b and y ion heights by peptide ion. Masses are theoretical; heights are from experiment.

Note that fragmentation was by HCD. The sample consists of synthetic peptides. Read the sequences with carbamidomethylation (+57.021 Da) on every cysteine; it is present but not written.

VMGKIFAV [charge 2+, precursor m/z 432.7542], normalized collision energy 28
765.433|57.0% = y(7)
747.422|17.2% = b(7)
676.385|6.5% = b(6)
634.392|100.0% = y(6)
529.317|4.4% = b(5)
449.276|4.6% = y(4)
416.233|2.3% = b(4)
383.220|2.7% = y(7)^2
374.215|1.0% = b(7)^2
336.192|5.3% = y(3)
288.138|0.9% = b(3)
231.116|16.9% = b(2)
189.123|11.4% = y(2)
118.086|20.2% = y(1)

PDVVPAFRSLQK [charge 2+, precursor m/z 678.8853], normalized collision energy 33
1259.711|4.2% = y(11)
1210.658|1.5% = b(11)
1144.684|5.0% = y(10)
1045.615|9.0% = y(9)
946.547|100.0% = y(8)
849.494|2.3% = y(7)
778.457|1.7% = y(6)
630.359|1.5% = y(11)^2
572.846|1.5% = y(10)^2
523.311|2.2% = y(9)^2
473.777|8.8% = y(8)^2
411.224|10.3% = b(4)
312.155|67.8% = b(3)
275.171|0.8% = y(2)
213.087|34.5% = b(2)
147.113|4.8% = y(1)

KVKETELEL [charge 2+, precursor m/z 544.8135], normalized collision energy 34
960.525|3.9% = y(8)
957.525|15.8% = b(8)
861.456|3.7% = y(7)
828.483|25.0% = b(7)
733.361|16.7% = y(6)
586.356|2.7% = b(5)
485.308|3.2% = b(4)
479.266|100.0% = b(8)^2
431.232|1.5% = y(7)^2
414.745|17.0% = b(7)^2
374.229|2.1% = y(3)
358.203|4.5% = b(6)^2
356.266|4.3% = b(3)
293.682|0.8% = b(5)^2
261.145|5.8% = y(2)
228.171|32.8% = b(2)
132.102|40.4% = y(1)

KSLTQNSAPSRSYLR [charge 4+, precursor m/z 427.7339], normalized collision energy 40
672.367|2.8% = b(6)
575.802|14.2% = y(10)^2
558.325|6.0% = b(5)
538.298|12.1% = y(4)
518.780|23.1% = y(9)^2
475.264|20.7% = y(8)^2
451.266|3.4% = y(3)
439.746|100.0% = y(7)^2
430.266|5.7% = b(4)
391.219|16.0% = y(6)^2
380.203|1.6% = b(7)^2
347.703|2.3% = y(5)^2
329.218|8.6% = b(3)
293.500|8.9% = y(7)^3
288.203|11.2% = y(2)
232.138|1.9% = y(5)^3
216.134|5.5% = b(2)
175.119|78.1% = y(1)

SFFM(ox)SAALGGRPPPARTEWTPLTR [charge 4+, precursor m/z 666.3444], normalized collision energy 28
810.090|100.0% = y(22)^3
761.412|72.6% = y(13)^2
761.067|60.8% = y(21)^3
712.055|75.0% = y(20)^3
683.045|16.7% = y(19)^3
659.366|12.8% = y(18)^3
635.687|4.2% = y(17)^3
597.992|6.7% = y(16)^3
578.985|2.5% = y(15)^3
529.212|4.0% = b(4)
382.176|8.7% = b(3)
235.108|26.2% = b(2)
175.119|3.8% = y(1)

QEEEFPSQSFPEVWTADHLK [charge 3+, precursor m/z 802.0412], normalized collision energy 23
1429.711|1.1% = y(12)
1342.679|1.1% = y(11)
1209.506|4.4% = b(10)
1195.611|40.5% = y(10)
1138.529|1.2% = y(19)^2
1098.558|2.8% = y(9)
1074.008|9.8% = y(18)^2
1062.438|5.0% = b(9)
1009.486|6.2% = y(17)^2
969.515|4.2% = y(8)
944.965|27.4% = y(16)^2
871.431|100.0% = y(15)^2
870.447|14.0% = y(7)
847.347|0.9% = b(7)
822.904|4.7% = y(14)^2
779.388|3.8% = y(13)^2
715.359|5.8% = y(12)^2
684.367|8.1% = y(6)
671.843|5.2% = y(11)^2
663.262|11.2% = b(5)
598.309|37.2% = y(10)^2
583.320|3.8% = y(5)
516.194|5.0% = b(4)
512.283|2.5% = y(4)
485.261|0.8% = y(8)^2
435.727|1.3% = y(7)^2
397.256|1.3% = y(3)
387.151|3.8% = b(3)
260.197|1.0% = y(2)
258.108|8.0% = b(2)
147.113|1.1% = y(1)